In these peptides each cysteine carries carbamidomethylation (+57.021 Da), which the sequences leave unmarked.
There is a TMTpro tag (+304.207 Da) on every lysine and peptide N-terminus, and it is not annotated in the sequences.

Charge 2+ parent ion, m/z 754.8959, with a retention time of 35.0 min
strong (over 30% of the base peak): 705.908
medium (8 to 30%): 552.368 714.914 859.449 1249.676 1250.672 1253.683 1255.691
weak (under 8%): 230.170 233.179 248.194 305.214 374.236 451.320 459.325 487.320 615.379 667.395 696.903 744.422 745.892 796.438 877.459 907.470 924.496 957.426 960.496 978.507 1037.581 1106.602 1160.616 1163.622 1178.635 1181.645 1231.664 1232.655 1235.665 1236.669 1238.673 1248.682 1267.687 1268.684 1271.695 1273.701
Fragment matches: 451.320 y1 +K, 552.368 y2 +T, 667.395 y3 +D, 796.438 y4 +E, 924.496 y5 +Q, 1037.581 y6 +I, 957.426 b5, 907.470 y5-NH3, 487.320 b2-H3PO4, 615.379 b3-H3PO4, 744.422 b4-H3PO4, 859.449 b5-H3PO4, 960.496 b6-H3PO4, 705.908 precursor-H3PO4++, 745.892 precursor-H2O++, 305.214 intact tag
Ranking: {"S[+79.9663]IQEDTK": "99%"}
Modifications: phosphorylation on S1
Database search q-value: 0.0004
Protein: EH domain-binding protein 1 (EHBP1, Q8NDI1)
Precursor neutral mass: 1507.777 Da
Order taken from the database: none

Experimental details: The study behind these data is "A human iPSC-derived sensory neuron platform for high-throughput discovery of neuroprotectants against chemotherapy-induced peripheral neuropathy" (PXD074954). Source species: Homo sapiens. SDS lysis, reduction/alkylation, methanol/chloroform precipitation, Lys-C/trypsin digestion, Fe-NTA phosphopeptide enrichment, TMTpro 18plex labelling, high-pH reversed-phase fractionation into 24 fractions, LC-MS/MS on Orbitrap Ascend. Sample details: run type: fraction series; extract: Fe-NTA phosphopeptide enrichment; fraction: 21. Digestion was done with trypsin. Recorded with HCD fragmentation (instrument: Orbitrap Ascend).